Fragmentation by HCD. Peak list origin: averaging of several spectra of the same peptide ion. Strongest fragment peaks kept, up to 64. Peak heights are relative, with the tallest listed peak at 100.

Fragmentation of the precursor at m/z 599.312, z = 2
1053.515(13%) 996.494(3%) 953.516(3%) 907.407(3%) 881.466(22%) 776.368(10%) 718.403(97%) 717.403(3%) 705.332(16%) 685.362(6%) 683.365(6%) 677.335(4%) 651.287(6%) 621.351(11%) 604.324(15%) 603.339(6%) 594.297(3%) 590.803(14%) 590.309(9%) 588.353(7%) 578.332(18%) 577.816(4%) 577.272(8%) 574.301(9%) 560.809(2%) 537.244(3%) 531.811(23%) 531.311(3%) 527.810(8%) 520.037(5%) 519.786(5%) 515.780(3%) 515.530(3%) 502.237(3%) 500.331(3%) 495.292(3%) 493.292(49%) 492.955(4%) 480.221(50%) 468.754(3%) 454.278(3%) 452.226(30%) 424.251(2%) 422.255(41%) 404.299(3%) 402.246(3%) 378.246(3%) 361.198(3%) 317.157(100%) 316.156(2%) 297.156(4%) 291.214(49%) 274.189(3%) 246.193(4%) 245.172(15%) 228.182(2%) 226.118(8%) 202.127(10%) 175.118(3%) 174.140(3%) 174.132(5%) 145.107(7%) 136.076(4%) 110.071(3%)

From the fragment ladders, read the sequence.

Charge 2+ and m/z 599.312 put the neutral mass of the precursor at 1196.609 Da.

Reading from the C-terminal end, the y series starts at water plus a proton (19.018):
y1 291.214: +272.196 = K(+144.10)
y2 422.255: +131.041 = M
y3 493.292: +71.037 = A
y4 621.351: +128.059 = Q
y5 718.403: +97.052 = P
y6 881.466: +163.063 = Y
y7 996.494: +115.028 = D
Mass difference, last y ion to MH+: 201.12 = G with the terminal +144.10

b ions read from the N-terminal end; the starting point is a proton (1.007):
b2 317.157: +316.150 = possibly D + G, after taking off the terminal +144.10
b3 480.221: +163.064 = Y
b4 577.272: +97.051 = P
b5 705.332: +128.060 = Q
b6 776.368: +71.036 = A
b7 907.407: +131.039 = M
From the final b ion to the full peptide (MH+, water subtracted): 272.20 = K(+144.10)

The matching peptide is (itraq4)-GDYPQAMK(itraq4); 1196.610 Da is its calculated mass.

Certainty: 99%
Matched peaks:
- imm. Y, 136.08
- whole tag, 145.11
- int. PQ, 226.12
- y_1-NH3, 274.19
- y_1, 291.21
- int. PQA, 297.16
- b_2, 317.16
- y_2, 422.26
- a_3, 452.23
- b_3, 480.22
- y_3, 493.29
- b_4, 577.27
- prec-H2O++, 590.31
- prec-NH3++, 590.80
- y_4-H2O, 603.34
- y_4-NH3, 604.32
- y_4, 621.35
- a_5, 677.34
- b_5, 705.33
- y_5, 718.40
- b_6, 776.37
- y_6, 881.47
- b_7, 907.41
- y_7, 996.49